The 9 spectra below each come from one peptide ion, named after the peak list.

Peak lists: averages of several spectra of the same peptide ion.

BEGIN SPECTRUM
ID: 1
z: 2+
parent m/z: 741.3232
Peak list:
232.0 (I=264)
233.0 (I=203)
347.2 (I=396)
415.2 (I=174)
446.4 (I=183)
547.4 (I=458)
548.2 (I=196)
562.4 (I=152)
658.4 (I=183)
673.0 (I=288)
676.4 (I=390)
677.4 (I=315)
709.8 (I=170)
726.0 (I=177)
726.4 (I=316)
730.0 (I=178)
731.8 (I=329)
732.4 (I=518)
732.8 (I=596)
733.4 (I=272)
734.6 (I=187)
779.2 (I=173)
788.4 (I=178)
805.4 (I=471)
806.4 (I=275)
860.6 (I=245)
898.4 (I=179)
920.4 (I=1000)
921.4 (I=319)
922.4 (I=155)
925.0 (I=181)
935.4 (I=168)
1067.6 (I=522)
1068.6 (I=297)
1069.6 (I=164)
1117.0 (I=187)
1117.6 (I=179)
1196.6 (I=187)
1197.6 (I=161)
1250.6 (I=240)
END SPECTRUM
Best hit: VGEEFDEETVDGR, confident, 99%
Backbone bonds with an ion: 9 of 12
Marked peaks: y3 = 347.2, y4 = 446.4, y5 = 547.4, y6 = 676.4, y7 = 805.4, y8 = 920.4, y9 = 1067.6, y10 = 1196.6, b4 = 415.2, b5 = 562.4, b8 = 935.4, b11 = 1250.6, y6-18 = 658.4, b10-18 = 1117.6, b7-18 or y7-17 = 788.4, p-18^2 = 732.8, y8 13C = 921.4, y9 13C = 1068.6, y10 13C = 1197.6

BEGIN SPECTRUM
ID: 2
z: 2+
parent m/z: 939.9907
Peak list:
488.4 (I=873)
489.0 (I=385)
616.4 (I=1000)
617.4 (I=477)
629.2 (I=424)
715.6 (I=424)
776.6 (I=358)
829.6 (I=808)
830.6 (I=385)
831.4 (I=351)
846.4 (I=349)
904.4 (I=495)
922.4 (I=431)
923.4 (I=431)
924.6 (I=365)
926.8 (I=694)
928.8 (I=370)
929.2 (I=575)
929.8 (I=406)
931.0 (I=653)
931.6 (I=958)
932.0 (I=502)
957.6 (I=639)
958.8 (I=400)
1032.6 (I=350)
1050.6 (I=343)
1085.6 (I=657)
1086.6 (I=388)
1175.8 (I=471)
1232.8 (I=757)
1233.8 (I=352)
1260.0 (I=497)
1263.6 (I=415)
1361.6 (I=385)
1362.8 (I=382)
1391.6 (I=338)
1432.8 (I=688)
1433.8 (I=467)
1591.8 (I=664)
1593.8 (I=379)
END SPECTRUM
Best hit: VM[+15.9949]TVAEFQQNVQSILR, confident, 99%
Backbone bonds with an ion: 10 of 15
Marked peaks: y4 = 488.4, y5 = 616.4, y6 = 715.6, y7 = 829.6, y8 = 957.6, y9 = 1085.6, y10 = 1232.8, y11 = 1361.6, y12 = 1432.8, b8 = 922.4, b9 = 1050.6, b11 = 1263.6, b12 = 1391.6, b14 = 1591.8, p-18^2 = 931.0, y5 13C = 617.4, y7 13C = 830.6, y9 13C = 1086.6, y10 13C = 1233.8, y12 13C = 1433.8

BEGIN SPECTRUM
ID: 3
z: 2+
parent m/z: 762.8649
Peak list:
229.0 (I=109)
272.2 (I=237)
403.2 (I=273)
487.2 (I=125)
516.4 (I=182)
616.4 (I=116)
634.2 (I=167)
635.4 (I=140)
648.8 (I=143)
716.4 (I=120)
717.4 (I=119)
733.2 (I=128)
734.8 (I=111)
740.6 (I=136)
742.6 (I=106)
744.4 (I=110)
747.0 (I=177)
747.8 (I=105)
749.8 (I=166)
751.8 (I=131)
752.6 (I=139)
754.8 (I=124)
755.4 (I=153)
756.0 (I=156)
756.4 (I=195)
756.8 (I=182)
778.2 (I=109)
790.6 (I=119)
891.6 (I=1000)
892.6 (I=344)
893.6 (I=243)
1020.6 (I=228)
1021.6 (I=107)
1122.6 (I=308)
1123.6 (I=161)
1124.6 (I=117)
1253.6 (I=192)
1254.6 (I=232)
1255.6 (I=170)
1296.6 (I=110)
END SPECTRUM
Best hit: VEEFEPFMLMPR, confident, 99%
Backbone bonds with an ion: 6 of 11
Marked peaks: y2 = 272.2, y3 = 403.2, y4 = 516.4, y7 = 891.6, y8 = 1020.6, y10 = 1296.6, y10^2 = 648.8, b5 = 634.2, b9 = 1122.6, b10 = 1253.6, b4-18 = 487.2, b5-18 = 616.4, y7 13C = 892.6, y8 13C = 1021.6, b9 13C = 1123.6

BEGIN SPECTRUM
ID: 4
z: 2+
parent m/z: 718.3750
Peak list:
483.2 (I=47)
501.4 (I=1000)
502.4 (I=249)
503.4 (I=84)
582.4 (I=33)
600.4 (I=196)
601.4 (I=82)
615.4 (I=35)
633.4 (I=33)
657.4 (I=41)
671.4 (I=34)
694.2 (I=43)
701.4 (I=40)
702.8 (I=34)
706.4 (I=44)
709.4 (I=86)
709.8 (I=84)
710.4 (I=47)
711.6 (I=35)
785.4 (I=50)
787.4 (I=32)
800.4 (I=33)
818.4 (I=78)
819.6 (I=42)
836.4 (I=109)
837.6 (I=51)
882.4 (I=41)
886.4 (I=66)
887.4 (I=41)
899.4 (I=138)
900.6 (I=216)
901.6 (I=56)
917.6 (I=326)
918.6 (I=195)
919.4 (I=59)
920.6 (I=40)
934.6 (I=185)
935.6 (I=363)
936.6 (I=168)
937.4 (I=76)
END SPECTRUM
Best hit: STFTLTNAVPQEK, probable, 90%
Backbone bonds with an ion: 5 of 12
Marked peaks: y4 = 501.4, y5 = 600.4, y6 = 671.4, y7 = 785.4, y8 = 886.4, b8 = 836.4, b9 = 935.6, y4-18 = 483.2, y5-18 = 582.4, b6-18 = 633.4, b8-18 = 818.4, b9-18 = 917.6, p-18^2 = 709.4, y4 13C = 502.4, y5 13C = 601.4, b8-18 13C = 819.6, b8 13C = 837.6, y8 13C = 887.4, b9-18 13C = 918.6, b9 13C = 936.6

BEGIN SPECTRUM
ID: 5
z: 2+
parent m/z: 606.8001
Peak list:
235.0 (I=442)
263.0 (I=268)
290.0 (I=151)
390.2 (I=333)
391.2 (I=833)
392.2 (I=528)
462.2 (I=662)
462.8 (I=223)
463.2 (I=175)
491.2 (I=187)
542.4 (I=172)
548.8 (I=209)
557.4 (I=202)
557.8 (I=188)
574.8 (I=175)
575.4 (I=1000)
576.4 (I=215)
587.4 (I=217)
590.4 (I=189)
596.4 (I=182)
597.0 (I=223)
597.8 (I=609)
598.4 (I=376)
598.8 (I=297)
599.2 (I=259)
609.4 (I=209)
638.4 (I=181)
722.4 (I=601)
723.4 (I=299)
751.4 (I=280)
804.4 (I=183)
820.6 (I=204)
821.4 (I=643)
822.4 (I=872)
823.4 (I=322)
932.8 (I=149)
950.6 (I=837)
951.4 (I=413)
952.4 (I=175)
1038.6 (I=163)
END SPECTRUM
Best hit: VYEVM[+15.9949]LATDR, confident, 99%
Backbone bonds with an ion: 7 of 9
Protein: Protein-L-isoaspartate(D-aspartate) O-methyltransferase (pcmt, Q92047)
Location: 28-37
Species: Danio rerio
Marked peaks: y3 = 391.2, y4 = 462.2, y5 = 575.4, y6 = 722.4, y7 = 821.4, y8 = 950.6, b4 = 491.2, b5 = 638.4, b6 = 751.4, b7 = 822.4, b9 = 1038.6, y9^2 or y5-18 = 557.4, b7-18 or y7-17 = 804.4, p-18^2 = 597.8, y5 13C = 576.4, y6 13C = 723.4, b7 13C = 823.4, y8 13C = 951.4

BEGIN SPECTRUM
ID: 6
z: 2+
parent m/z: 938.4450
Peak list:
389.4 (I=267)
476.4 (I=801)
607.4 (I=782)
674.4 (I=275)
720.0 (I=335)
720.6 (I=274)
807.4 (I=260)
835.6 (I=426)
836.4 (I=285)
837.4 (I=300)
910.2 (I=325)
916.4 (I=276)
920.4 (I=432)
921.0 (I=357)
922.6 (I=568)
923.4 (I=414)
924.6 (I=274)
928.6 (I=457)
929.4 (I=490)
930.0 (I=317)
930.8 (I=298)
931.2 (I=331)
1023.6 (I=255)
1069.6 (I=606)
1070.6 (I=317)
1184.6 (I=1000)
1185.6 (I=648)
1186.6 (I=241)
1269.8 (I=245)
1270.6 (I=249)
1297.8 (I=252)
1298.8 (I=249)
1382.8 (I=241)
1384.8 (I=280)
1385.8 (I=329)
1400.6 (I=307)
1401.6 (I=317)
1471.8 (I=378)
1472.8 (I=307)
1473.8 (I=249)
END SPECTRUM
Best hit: SGM[+15.9949]ISSLDFSDIMSTIR, confident, 99%
Backbone bonds with an ion: 11 of 16
Marked peaks: y3 = 389.4, y4 = 476.4, y5 = 607.4, y6 = 720.6, y7 = 835.6, y8 = 922.6, y9 = 1069.6, y10 = 1184.6, y11 = 1297.8, y12 = 1384.8, y13 = 1471.8, b8 = 807.4, b12 = 1269.8, b13 = 1400.6, b7-18 = 674.4, b10-18 = 1023.6, b13-18 = 1382.8, p-18^2 = 929.4, y7 13C = 836.4, y8 13C = 923.4, y9 13C = 1070.6, y10 13C = 1185.6, y11 13C = 1298.8, b13 13C = 1401.6, y13 13C = 1472.8

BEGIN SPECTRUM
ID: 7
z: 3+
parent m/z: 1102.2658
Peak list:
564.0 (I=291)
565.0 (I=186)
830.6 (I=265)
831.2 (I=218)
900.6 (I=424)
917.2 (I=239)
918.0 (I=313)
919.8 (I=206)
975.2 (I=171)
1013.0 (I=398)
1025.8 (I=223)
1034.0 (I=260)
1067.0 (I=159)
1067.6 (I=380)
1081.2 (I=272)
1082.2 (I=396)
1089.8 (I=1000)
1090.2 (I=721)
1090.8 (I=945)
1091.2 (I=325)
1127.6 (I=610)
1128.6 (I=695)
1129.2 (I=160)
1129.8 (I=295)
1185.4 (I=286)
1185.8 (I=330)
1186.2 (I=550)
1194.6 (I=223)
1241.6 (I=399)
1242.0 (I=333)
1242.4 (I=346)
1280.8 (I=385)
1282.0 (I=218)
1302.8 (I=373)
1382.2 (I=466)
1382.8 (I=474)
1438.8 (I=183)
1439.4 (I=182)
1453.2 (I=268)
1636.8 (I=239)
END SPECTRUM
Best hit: TITILPALIQSEPEPIYNAIPLSFPDAQPR, probable, 90%
Backbone bonds with an ion: 9 of 29
Marked peaks: y7 = 830.6, y8 = 917.2, y10 = 1127.6, y18^2 = 1013.0, y21^2 = 1185.4, y22^2 = 1241.6, y25^2 = 1382.2, y26^2 = 1438.8, b12 = 1280.8, b20^2 = 1089.8, b22^2 = 1194.6, b27^2 = 1453.2, b21-18^2 = 1129.2, b24-18^2 = 1302.8, b12 13C = 1282.0

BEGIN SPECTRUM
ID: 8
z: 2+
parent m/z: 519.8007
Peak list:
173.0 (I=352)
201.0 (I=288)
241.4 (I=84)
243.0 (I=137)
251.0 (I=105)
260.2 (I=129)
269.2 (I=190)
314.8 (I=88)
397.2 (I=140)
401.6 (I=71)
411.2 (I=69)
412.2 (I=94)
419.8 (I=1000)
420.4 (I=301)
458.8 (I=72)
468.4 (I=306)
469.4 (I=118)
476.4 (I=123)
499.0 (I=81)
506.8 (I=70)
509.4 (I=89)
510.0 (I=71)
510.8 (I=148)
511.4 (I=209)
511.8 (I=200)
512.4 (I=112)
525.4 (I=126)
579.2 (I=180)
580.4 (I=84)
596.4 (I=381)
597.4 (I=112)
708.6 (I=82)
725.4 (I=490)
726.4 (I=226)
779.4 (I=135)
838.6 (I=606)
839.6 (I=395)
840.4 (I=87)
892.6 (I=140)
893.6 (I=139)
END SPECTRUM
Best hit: SLLEQAHLK, confident, 99%
Backbone bonds with an ion: 8 of 8
Marked peaks: y2 = 260.2, y3 = 397.2, y4 = 468.4, y5 = 596.4, y6 = 725.4, y7 = 838.6, y7^2 = 419.8, y8^2 = 476.4, b2 = 201.0, b7 = 779.4, b8 = 892.6, a2 = 173.0, p-18^2 = 510.8, y4 13C = 469.4, y5 13C = 597.4, y6 13C = 726.4, y7 13C = 839.6

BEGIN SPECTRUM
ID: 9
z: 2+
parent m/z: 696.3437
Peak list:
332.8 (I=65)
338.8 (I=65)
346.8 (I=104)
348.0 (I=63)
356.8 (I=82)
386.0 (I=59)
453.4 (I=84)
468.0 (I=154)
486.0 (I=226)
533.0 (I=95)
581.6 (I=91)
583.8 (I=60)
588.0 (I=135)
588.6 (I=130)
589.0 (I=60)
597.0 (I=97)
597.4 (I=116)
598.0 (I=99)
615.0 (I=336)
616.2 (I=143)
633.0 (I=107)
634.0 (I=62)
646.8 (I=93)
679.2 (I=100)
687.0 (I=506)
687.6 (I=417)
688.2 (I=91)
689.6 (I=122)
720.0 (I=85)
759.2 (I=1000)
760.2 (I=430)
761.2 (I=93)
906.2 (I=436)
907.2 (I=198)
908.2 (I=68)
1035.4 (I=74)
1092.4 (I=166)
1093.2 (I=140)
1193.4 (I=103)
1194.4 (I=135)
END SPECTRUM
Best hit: TPTGEFPESVTAR, confident, 99%
Backbone bonds with an ion: 7 of 12
Marked peaks: y3 = 346.8, y5 = 533.0, y7 = 759.2, y8 = 906.2, y8^2 = 453.4, y9 = 1035.4, y10 = 1092.4, y11 = 1193.4, y11^2 = 597.4, b4 = 356.8, b5 = 486.0, b6 = 633.0, b4-18 = 338.8, b5-18 = 468.0, b6-18 = 615.0, p-18^2 = 687.0, y7 13C = 760.2, y8 13C = 907.2

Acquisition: Source organism: Danio rerio. The technique used to fragment the peptides was CID. Fragments were measured at unit resolution, so match them within 0.5 m/z.